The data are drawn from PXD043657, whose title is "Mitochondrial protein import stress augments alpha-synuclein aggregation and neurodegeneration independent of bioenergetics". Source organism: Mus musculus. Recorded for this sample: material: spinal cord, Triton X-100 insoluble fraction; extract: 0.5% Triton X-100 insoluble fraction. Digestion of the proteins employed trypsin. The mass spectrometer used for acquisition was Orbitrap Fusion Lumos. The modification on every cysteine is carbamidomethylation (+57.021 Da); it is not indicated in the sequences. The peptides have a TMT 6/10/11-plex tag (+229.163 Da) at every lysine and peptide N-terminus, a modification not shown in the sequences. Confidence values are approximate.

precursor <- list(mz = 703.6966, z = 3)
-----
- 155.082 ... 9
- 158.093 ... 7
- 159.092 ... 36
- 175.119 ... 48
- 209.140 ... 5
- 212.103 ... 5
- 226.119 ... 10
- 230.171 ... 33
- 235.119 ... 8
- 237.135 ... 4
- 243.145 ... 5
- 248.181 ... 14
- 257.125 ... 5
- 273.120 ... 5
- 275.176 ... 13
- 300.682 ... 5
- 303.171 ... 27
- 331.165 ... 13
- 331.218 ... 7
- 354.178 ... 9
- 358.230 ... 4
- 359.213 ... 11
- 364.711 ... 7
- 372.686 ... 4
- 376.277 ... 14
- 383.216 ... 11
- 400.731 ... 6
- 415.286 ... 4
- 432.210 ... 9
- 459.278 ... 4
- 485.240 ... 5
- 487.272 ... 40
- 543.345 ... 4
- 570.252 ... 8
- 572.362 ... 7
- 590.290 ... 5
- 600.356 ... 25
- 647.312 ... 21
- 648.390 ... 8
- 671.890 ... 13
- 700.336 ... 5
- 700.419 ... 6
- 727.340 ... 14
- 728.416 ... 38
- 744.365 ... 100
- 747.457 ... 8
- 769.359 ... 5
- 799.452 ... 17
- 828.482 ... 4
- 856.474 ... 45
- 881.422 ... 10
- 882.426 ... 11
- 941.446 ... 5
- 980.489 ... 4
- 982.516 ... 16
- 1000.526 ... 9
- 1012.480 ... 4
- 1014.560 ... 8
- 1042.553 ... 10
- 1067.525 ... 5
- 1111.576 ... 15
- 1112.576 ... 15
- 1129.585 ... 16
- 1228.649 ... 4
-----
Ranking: {"EQLQAGWSVHPGAQTDR": "99%"}
Mods: only the fixed ones | Cleavages seen: 13 of 16 | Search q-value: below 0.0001 | From protein: Rabphilin-3A (Rph3a, P47708) | Location: 23-39 | Taxon: Mus musculus | Observed mass: 2108.068 Da
Fragment matches:
ion	m/z
PG internal	155.082
y1-17	158.093
W immonium	159.092
y1	175.119
VH-28 internal	209.140
PGA internal	226.119
intact tag	230.171
HP internal	235.119
VH internal	237.135
QAG internal	257.125
y2-17	273.120
a1	331.218
PGAQ internal	354.178
b1	359.213
y7^2+	372.686
y8-18^2+	432.210
a2	459.278
b2	487.272
PGAQTD internal	570.252
a3	572.362
y5	590.290
b3	600.356
y6	647.312
a4	700.419
y7-17	727.340
b4	728.416
y7	744.365
b5	799.452
a6	828.482
b6	856.474
y8	881.422
y9	980.489
a7	1014.560
b7	1042.553
y10	1067.525
b8-18	1111.576
b8-18 isotope	1112.576
b8	1129.585
b9	1228.649